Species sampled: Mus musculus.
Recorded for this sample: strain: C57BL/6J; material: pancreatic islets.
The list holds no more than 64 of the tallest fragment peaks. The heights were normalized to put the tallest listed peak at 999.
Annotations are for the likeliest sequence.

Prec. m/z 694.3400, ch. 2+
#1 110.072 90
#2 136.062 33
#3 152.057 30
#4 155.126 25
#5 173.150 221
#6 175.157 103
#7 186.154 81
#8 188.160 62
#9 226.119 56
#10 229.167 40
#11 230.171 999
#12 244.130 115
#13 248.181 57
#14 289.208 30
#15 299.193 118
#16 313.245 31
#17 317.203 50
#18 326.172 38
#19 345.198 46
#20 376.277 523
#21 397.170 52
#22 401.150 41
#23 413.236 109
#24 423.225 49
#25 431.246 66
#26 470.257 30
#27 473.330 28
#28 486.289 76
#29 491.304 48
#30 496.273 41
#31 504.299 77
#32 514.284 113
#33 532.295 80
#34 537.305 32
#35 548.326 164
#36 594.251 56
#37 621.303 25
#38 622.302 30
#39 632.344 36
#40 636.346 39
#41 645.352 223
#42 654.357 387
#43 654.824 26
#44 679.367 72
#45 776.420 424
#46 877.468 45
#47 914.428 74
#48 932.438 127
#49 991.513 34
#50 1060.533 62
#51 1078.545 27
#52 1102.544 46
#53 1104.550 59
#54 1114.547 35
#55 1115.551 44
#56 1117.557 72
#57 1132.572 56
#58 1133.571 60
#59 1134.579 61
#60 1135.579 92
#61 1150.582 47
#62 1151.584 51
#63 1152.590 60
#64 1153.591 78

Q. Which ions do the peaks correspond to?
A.
- 376.277: y1
- 491.304: y2
- 548.326: y3
- 679.367: y4
- 776.420: y5
- 877.468: y6
- 991.513: y7
- 397.170: b1
- 413.236: b2-H3PO4
- 514.284: b3-H3PO4
- 594.251: b3-H2O
- 914.428: b7-H3PO4
- 645.352: prec-H3PO4²⁺
- 401.150: int PMGD
- 230.171: whole tag

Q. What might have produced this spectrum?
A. [TMT6plex]-S[Phospho]NTPMGDK[TMT6plex]
Certainty: 95%
Alternatives: [TMT6plex]-SNT[Phospho]PMGDK[TMT6plex] (prob. 5%)
The peaks do not settle the modification site.

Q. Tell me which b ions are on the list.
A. b1.

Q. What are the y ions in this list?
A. y1, y2, y3, y4, y5, y6 and y7.